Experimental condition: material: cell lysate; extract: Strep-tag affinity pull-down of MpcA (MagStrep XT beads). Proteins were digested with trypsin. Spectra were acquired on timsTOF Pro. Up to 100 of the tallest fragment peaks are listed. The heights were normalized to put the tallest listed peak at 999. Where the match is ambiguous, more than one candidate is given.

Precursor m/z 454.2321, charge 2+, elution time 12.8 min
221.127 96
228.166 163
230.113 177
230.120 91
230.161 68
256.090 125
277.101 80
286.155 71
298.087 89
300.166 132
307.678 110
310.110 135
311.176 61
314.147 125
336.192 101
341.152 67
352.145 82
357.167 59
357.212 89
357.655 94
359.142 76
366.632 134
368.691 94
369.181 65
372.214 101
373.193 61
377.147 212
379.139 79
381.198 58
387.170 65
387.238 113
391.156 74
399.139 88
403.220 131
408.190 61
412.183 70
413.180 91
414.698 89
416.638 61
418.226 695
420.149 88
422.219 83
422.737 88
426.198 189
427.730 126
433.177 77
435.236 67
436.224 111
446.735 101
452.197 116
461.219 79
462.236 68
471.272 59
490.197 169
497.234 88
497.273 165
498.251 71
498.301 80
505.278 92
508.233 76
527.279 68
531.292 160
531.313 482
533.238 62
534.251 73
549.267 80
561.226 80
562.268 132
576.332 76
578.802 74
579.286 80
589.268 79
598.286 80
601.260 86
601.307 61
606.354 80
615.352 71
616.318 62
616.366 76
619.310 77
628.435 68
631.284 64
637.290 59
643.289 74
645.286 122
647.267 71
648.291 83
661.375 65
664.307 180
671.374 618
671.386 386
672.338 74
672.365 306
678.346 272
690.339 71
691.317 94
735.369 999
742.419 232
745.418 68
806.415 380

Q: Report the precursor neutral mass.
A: With 1.00728 as the proton mass, (m/z − 1.00728) × 2 = 906.450 Da.

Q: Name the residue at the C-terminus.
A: K = lysine.

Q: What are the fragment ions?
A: 418.226 -> y4, 531.313 -> y5, 678.346 -> y6, 735.369 -> y7, 230.113 -> b3, 377.147 -> b4, 671.374 -> y7-64, 433.177 -> internal-M[+15.9949]IGD

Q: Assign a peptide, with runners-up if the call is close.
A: TAGM[+15.9949]IGDVK - almost certain

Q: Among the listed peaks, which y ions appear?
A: y4, y5, y6 and y7.